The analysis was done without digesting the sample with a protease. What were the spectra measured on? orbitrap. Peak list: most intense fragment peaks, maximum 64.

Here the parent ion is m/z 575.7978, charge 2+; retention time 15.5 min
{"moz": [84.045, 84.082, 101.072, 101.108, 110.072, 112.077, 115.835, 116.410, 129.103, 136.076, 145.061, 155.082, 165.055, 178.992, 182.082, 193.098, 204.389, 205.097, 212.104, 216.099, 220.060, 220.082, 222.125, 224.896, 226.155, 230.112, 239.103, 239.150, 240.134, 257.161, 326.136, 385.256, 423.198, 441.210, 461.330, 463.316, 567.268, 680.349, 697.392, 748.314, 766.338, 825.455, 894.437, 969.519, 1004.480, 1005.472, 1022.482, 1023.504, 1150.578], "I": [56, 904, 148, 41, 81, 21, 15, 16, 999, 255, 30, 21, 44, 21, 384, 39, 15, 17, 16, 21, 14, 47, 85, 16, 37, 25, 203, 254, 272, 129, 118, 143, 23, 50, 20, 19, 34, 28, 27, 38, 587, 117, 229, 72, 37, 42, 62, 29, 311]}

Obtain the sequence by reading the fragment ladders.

Converting the precursor at m/z 575.7978 (2+) to neutral mass gives 1149.581 Da.

The y series is read from the C-terminus and starts from water plus a proton (19.018):
y1 182.082: +163.064 = Y
y2 239.103: +57.021 = G
y3 326.136: +87.033 = S
y 766.338: +440.202 = a stretch of undetermined residues
y 894.437: +128.099 = K
y 1022.482: +128.045 = Q
What is left from the last y ion to MH+: 128.11 = K

b-ion series, N-terminus onward, starting at 1.007 (a proton):
b2 257.161: +256.154 = a mass that would fit K + Q
b3 385.256: +128.095 = K
b 697.392: +312.136 = a stretch of undetermined residues
b 825.455: +128.063 = Q
b 969.519: +144.064 = a mass that would fit G + S
From the final b ion to the whole peptide (MH+ minus water): 163.06 = Y

Reading, N- to C-terminus: KQK<312.136>QSGY (unresolved stretches are given as masses).

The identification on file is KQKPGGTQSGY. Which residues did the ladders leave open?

PGGT accounts for the 312.136 gap (calc. 312.143).
The peptide's calculated mass is 1149.578 Da.

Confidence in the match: confident, 99%
Annotation:
Imm-Q-NH3: 84.05
Imm-K-NH3: 84.08
Imm-Q: 101.07
a1: 101.11
Imm-Y: 136.08
SG internal: 145.06
PG internal: 155.08
y1: 182.08
PGG internal: 212.10
QS internal: 216.10
KP internal: 226.16
TQ internal: 230.11
y2: 239.10
b2-H2O: 239.15
b2-NH3: 240.13
b2: 257.16
y3: 326.14
b3: 385.26
PGGTQ internal: 441.21
b7: 697.39
y8: 766.34
b8: 825.46
y9: 894.44
b10: 969.52
y10-H2O: 1004.48
y10-NH3: 1005.47
y10: 1022.48